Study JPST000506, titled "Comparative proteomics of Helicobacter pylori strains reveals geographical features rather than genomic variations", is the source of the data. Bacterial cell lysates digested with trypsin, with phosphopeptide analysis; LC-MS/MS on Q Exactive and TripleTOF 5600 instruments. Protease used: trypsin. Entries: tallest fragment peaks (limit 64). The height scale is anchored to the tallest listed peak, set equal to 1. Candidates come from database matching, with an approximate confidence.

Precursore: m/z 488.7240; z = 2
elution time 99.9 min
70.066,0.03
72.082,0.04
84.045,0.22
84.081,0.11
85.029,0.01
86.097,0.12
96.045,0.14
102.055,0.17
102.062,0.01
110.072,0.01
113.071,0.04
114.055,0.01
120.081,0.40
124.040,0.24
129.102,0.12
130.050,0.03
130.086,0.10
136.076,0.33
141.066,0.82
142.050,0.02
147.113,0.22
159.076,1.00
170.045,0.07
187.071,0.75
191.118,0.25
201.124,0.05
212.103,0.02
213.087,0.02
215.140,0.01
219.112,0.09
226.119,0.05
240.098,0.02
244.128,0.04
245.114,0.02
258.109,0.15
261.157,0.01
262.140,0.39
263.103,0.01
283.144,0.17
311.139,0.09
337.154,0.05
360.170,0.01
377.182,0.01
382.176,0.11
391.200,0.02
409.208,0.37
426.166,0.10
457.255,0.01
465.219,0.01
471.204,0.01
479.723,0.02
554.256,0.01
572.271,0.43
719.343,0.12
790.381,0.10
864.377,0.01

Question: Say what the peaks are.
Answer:
| m/z | ion |
|---|---|
| 147.113 | y1 +K |
| 262.140 | y2 +D |
| 409.208 | y3 +F |
| 572.271 | y4 +Y |
| 719.343 | y5 +F |
| 360.170 | y5++ |
| 790.381 | y6 +A |
| 187.071 | b2 +GE |
| 258.109 | b3 +A |
| 129.102 | y1-H2O |
| 130.086 | y1-NH3 |
| 244.128 | y2-H2O |
| 245.114 | y2-NH3 |
| 391.200 | y3-H2O |
| 554.256 | y4-H2O |
| 240.098 | b3-H2O |
| 159.076 | a2 |
| 479.723 | precursor-H2O++ |
| 191.118 | internal AF-CO |
| 219.112 | internal AF |
| 263.103 | internal FD |
| 283.144 | internal FY-CO |
| 311.139 | internal FY |
| 382.176 | internal AFY |
| 426.166 | internal YFD |
| 84.045 | immonium E-H2O |
| 84.081 | immonium K-NH3 |
| 102.055 | immonium E |
| 120.081 | immonium F |
| 136.076 | immonium Y |

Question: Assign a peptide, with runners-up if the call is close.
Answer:
#1 GEAFYFDK (very high)

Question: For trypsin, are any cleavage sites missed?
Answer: None.

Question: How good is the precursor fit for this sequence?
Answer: Since the calculated m/z is 488.7242, the error works out to -0.4 ppm.

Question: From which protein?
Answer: Fructose-1,6-bisphosphatase class 1 (fbp, O25936, Helicobacter pylori), residues 245 to 252.

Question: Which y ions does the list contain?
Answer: y1, y2, y3, y4, y5 and y6.